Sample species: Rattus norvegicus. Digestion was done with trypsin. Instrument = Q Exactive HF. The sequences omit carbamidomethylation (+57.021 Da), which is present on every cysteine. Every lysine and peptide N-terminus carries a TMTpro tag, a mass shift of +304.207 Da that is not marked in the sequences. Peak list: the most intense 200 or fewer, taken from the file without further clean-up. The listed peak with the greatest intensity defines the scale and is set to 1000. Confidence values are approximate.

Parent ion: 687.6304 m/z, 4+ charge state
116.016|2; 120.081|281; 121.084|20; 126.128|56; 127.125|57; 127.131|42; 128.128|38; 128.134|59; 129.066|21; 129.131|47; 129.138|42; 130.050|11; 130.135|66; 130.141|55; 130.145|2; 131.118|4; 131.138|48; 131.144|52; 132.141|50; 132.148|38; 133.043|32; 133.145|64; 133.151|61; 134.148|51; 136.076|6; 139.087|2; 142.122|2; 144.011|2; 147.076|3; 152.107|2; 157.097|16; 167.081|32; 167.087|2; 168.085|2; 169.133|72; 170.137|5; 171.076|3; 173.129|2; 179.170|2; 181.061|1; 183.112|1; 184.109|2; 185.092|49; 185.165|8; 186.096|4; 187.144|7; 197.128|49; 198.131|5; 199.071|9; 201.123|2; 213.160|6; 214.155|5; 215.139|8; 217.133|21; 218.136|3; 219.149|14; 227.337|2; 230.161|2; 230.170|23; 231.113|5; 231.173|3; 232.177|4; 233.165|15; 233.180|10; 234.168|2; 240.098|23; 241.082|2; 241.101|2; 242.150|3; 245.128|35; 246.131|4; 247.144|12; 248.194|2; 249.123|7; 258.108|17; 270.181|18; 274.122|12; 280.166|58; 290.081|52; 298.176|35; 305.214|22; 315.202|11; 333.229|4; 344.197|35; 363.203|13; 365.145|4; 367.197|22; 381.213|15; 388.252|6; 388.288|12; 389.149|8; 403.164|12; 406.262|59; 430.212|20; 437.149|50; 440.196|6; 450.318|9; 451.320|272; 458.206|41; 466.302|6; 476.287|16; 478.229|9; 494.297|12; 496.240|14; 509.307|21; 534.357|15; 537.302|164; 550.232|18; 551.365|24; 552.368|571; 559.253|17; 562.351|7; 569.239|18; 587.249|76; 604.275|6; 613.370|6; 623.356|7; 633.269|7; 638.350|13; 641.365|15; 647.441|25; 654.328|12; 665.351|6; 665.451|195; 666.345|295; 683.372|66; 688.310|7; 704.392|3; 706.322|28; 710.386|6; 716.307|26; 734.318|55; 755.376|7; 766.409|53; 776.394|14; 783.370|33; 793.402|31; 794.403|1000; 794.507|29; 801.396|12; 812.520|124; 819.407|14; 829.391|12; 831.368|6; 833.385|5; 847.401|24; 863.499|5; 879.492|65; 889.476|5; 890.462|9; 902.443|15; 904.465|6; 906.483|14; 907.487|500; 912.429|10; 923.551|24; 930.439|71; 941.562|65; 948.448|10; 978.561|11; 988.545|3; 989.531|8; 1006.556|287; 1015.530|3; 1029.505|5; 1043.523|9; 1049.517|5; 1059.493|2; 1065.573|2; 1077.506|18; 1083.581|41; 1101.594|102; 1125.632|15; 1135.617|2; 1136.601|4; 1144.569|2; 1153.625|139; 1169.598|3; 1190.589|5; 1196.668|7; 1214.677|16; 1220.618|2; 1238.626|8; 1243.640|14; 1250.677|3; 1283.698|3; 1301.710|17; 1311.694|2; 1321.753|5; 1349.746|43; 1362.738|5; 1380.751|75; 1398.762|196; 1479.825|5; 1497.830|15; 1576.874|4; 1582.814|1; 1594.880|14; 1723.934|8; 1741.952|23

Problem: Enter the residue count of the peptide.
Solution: 18 residues long.

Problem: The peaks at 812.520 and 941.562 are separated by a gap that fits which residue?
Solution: The residue mass of glutamate (E) is 129.043, which matches the gap of 129.042.

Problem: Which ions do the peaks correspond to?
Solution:
451.320 y1 +K
552.368 y2 +T
665.451 y3 +L
333.229 y3²⁺
812.520 y4 +F
941.562 y5 +E
1101.594 y6 +C
1214.677 y7 +I
1301.710 y8 +S
1398.762 y9 +P
1497.830 y10 +V
1594.880 y11 +P
1741.952 y12 +F
406.262 b1 +T
537.302 b2 +M
666.345 b3 +E
794.403 b4 +Q
907.487 b5 +I
1006.556 b6 +V
1153.625 b7 +F
1250.677 b8 +P
1349.746 b9 +V
534.357 y2-H2O
647.441 y3-H2O
794.507 y4-H2O
923.551 y5-H2O
1083.581 y6-H2O
1196.668 y7-H2O
1283.698 y8-H2O
1380.751 y9-H2O
1479.825 y10-H2O
1576.874 y11-H2O
1723.934 y12-H2O
776.394 b4-H2O
889.476 b5-H2O
890.462 b5-NH3
988.545 b6-H2O
989.531 b6-NH3
1135.617 b7-H2O
1136.601 b7-NH3
509.307 a2
638.350 a3
766.409 a4
879.492 a5
978.561 a6
1125.632 a7
1321.753 a9
683.372 precursor-NH3⁴⁺
157.097 PS-CO internal
167.081 PS-H2O internal
169.133 PV-CO internal
173.129 SI-CO internal
183.112 SI-H2O internal
185.092 PS internal
185.165 IV-CO internal
187.144 LT-CO internal
197.128 PV internal
201.123 SI internal
213.160 IV internal
214.155 QI-CO internal
215.139 LT internal
217.133 FP-CO internal
219.149 VF-CO internal
240.098 EQ-H2O internal
242.150 QI internal
245.128 FP internal
247.144 VF internal
258.108 EQ internal
274.122 IC internal
280.166 PSI-H2O internal
290.081 CE internal
298.176 PSI internal
344.197 VFP internal
381.213 PVPS internal
389.149 MEQ internal
403.164 ICE internal
437.149 CEF internal
458.206 PSIC internal
494.297 PVPSI internal
550.232 ICEF internal
587.249 PSICE internal
654.328 PVPSIC internal
734.318 PSICEF internal
120.081 immonium F
133.043 immonium C(cam)
305.214 intact tag
126.128 tag reporter
127.125 tag reporter
127.131 tag reporter
128.128 tag reporter
128.134 tag reporter
129.131 tag reporter
129.138 tag reporter
130.135 tag reporter
130.141 tag reporter
130.145 tag reporter
131.138 tag reporter
131.144 tag reporter
132.141 tag reporter
132.148 tag reporter
133.145 tag reporter
133.151 tag reporter
134.148 tag reporter
121.084 immonium F iso1
168.085 PS-H2O internal iso1
170.137 PV-CO internal iso1
186.096 PS internal iso1
198.131 PV internal iso1
218.136 FP-CO internal iso1
241.101 EQ-H2O internal iso1
246.131 FP internal iso1

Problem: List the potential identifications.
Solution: TMEQIVFPVPSICEFLTK (very high)

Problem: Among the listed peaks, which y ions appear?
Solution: y1, y2, y3, y4, y5, y6, y7, y8, y9, y10, y11 and y12.